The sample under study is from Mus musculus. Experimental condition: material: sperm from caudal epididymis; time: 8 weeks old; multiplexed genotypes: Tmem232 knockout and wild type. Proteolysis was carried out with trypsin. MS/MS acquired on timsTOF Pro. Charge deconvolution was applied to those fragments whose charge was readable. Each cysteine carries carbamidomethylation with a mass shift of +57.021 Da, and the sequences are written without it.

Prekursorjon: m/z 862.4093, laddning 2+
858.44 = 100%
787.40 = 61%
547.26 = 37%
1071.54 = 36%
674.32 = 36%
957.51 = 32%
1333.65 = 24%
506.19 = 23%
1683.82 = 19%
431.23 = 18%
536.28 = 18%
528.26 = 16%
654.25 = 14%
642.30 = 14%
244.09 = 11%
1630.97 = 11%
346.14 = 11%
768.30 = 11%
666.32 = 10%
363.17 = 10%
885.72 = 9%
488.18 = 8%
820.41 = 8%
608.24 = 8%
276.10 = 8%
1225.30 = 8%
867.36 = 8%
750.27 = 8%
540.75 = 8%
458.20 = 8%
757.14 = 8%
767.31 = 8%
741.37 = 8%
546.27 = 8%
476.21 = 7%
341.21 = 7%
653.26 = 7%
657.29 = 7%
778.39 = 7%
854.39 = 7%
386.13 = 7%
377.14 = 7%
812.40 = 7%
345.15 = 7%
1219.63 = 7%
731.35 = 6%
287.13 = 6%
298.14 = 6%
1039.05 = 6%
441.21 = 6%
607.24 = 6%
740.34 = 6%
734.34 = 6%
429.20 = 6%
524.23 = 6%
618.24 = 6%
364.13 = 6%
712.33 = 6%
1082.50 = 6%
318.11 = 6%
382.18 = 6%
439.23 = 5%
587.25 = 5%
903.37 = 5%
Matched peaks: 431.23 y3+ +HFK; 546.27 y4+ +D; 674.32 y5+ +Q; 787.40 y6+ +L; 858.44 y7+ +A; 957.51 y8+ +V; 1071.54 y9+ +N; 536.28 y9++; 1333.65 y11+ +DF; 244.09 b3+ +GDA; 506.19 b5+ +FD; 653.26 b6+ +F; 767.31 b7+ +N; 528.26 y4-H2O+; 657.29 y5-NH3+; 488.18 b5-H2O+; 750.27 b7-NH3+
First choice: GDAFDFNVALQDHFK
Estimated probability: 0.99
Formula: C79H110N20O24 | Intensity explained: 52% | Cleavages seen: 10 of 14 | Source protein: Adaptin ear-binding coat-associated protein 2 (Necap2, Q9D1J1) | Taxon: Mus musculus | Measured neutral mass: 1722.804 Da | Order taken from the database: G1-A3, H13-K15